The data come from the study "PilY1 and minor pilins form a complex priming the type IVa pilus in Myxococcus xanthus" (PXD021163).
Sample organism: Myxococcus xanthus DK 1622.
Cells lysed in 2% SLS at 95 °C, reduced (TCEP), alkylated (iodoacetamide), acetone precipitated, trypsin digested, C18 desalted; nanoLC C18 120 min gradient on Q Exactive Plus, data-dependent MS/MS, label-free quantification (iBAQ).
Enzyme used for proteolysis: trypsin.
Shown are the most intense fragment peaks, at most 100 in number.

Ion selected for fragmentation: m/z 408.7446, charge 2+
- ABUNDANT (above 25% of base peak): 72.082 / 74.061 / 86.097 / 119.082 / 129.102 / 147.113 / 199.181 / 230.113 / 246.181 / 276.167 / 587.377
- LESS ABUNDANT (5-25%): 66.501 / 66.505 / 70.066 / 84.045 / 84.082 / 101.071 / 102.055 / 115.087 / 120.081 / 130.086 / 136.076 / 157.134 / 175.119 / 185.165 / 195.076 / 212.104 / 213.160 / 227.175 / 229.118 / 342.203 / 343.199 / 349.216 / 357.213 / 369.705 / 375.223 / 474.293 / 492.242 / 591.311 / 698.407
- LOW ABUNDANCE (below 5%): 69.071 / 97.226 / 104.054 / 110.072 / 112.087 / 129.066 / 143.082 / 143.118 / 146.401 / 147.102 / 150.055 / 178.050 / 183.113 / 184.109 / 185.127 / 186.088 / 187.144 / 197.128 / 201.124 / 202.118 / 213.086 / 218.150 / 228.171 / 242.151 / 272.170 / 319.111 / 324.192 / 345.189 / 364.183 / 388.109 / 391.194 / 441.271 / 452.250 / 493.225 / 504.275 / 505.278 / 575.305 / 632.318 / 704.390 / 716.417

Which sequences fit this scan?
TQLVEVK (secure)

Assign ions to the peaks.
72.082 imm V, 74.061 a1, 84.045 imm E-H2O, 84.082 imm K-NH3, 86.097 imm L/I, 101.071 imm Q, 102.055 imm E, 129.102 y1-H2O, 130.086 y1-NH3, 147.113 y1, 185.165 internal-LV-CO, 201.124 internal-VE-CO, 202.118 a2, 212.104 b2-H2O, 213.086 b2-NH3, 213.160 internal-LV, 228.171 y2-H2O, 229.118 internal-VE, 230.113 b2, 242.151 internal-QL, 246.181 y2, 324.192 internal-LVE-H2O, 342.203 internal-LVE, 343.199 b3, 349.216 y6-H2O++, 357.213 y3-H2O, 375.223 y3, 441.271 internal-LVEV, 474.293 y4, 587.377 y5, 698.407 y6-NH3
Probably co-isolated: LLVTDTR, charge 2, m/z 409.24; its peaks: 175.119 y1, 227.175 b2, 276.167 y2, 391.194 y3, 492.242 y4, 591.311 y5, 704.390 y6